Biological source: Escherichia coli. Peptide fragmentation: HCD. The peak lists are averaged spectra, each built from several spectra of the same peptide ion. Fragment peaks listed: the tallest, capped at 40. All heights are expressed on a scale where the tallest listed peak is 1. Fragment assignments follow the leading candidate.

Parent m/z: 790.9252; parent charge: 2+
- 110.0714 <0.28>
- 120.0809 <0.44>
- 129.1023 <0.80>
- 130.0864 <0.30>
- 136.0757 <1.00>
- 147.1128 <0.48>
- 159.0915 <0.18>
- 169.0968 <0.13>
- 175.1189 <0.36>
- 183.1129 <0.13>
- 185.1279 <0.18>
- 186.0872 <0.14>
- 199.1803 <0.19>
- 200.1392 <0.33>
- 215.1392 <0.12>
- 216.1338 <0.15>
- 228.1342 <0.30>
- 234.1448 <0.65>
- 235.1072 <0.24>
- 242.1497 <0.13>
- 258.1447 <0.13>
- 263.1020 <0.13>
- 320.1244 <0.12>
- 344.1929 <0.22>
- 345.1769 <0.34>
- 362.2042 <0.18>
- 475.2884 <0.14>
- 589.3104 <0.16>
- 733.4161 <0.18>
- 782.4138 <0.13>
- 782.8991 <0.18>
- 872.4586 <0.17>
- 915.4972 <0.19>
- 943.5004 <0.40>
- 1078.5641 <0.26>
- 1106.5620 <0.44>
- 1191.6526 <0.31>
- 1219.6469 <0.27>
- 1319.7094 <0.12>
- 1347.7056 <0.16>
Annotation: {"147.1128": "y_1 +K", "234.1448": "y_2 +S", "362.2042": "y_3 +Q", "475.2884": "y_4 +L", "733.4161": "y_13^2", "263.1020": "b_2 +DF", "320.1244": "b_3 +G", "589.3104": "b_5 +LR", "872.4586": "b_8 +PSV", "943.5004": "b_9 +A", "1106.5620": "b_10 +Y", "1219.6469": "b_11 +L", "1347.7056": "b_12 +Q", "129.1023": "y_1-H2O", "130.0864": "y_1-NH3", "216.1338": "y_2-H2O", "344.1929": "y_3-H2O", "345.1769": "y_3-NH3", "235.1072": "a_2", "915.4972": "a_9", "1078.5641": "a_10", "1191.6526": "a_11", "1319.7094": "a_12", "782.4138": "p-NH3^2", "242.1497": "LQ internal", "258.1447": "SVA internal", "120.0809": "immonium F", "136.0757": "immonium Y"}
Candidate sequences: {"DFGLRPSVAYLQSK": 0.99}
Molecular formula: C72H113N19O21 | Bonds covered: 10 of 13 | Protein: Putative outer membrane porin protein NmpC (nmpC, P21420) | Residues: 288-301